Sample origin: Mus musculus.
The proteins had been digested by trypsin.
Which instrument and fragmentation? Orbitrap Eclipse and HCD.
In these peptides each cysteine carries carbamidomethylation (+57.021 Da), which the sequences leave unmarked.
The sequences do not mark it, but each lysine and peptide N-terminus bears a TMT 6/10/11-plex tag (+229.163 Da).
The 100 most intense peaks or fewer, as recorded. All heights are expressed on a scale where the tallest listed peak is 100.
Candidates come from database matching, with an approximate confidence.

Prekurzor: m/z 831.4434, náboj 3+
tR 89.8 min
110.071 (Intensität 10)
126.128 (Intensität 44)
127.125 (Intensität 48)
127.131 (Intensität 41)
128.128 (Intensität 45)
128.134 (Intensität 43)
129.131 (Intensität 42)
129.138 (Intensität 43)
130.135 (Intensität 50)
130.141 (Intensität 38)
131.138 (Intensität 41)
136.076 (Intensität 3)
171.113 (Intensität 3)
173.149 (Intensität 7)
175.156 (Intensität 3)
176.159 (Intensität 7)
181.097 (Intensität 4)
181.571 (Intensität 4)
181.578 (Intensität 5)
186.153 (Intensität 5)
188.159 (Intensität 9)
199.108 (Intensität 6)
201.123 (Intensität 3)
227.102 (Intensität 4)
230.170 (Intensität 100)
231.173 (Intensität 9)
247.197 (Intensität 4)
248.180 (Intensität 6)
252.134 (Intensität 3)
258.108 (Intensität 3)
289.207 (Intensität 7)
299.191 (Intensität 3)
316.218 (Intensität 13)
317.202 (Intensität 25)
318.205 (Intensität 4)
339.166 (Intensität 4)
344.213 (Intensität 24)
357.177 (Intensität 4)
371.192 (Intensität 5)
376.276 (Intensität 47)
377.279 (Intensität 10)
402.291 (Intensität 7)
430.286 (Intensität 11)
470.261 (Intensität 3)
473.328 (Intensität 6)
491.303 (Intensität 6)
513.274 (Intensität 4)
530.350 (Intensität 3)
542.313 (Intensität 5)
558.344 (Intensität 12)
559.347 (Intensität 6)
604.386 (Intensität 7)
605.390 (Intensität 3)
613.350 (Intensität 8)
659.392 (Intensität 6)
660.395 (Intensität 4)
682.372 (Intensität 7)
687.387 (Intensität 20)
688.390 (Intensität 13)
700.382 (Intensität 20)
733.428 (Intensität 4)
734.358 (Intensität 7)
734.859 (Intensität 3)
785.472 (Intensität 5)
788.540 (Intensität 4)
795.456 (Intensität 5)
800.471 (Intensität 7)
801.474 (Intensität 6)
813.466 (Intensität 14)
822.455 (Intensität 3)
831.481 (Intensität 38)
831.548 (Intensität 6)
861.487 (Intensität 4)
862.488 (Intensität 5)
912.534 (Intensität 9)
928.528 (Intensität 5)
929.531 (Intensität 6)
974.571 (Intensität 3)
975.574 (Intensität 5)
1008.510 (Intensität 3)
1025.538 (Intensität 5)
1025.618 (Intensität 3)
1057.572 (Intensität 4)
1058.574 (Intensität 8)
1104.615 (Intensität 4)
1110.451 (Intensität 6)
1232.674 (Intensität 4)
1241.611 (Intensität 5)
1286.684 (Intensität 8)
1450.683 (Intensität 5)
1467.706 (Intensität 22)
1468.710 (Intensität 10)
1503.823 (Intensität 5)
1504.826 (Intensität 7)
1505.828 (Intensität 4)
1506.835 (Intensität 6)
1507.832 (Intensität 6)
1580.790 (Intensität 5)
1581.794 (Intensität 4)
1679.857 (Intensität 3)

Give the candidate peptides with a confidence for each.
- NPTASLVLPESEGEFCRK	99%

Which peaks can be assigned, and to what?
126.128	reporter ion
127.125	reporter ion
127.131	reporter ion
128.128	reporter ion
128.134	reporter ion
129.131	reporter ion
129.138	reporter ion
130.135	reporter ion
130.141	reporter ion
131.138	reporter ion
230.170	cleaved tag
231.173	cleaved tag 13C
316.218	a1
344.213	b1
357.177	internal PTAS
376.276	y1
377.279	y1 13C
470.261	internal PTASL
513.274	y6++
542.313	b3
613.350	b4
682.372	b5-H2O
700.382	b5
734.358	y10++
734.859	y10++ 13C
785.472	a6
795.456	b6-H2O
813.466	b6
822.455	y4-NH3
912.534	b7
1008.510	y6-NH3
1025.538	y6
1025.618	b8
1241.611	y8
1450.683	y10-NH3
1467.706	y10
1468.710	y10 13C
1580.790	y11
1581.794	y11 13C
1679.857	y12
Apparently also in the isolation window: SIQEIQELDK, 2+, precursor 830.98. Ions: b2 430.286, y2 491.303, b3 558.344, y3 604.386, b4 687.387, y4 733.428, b5 800.471, y5 861.487, b6 928.528, y6 974.571, b7 1057.572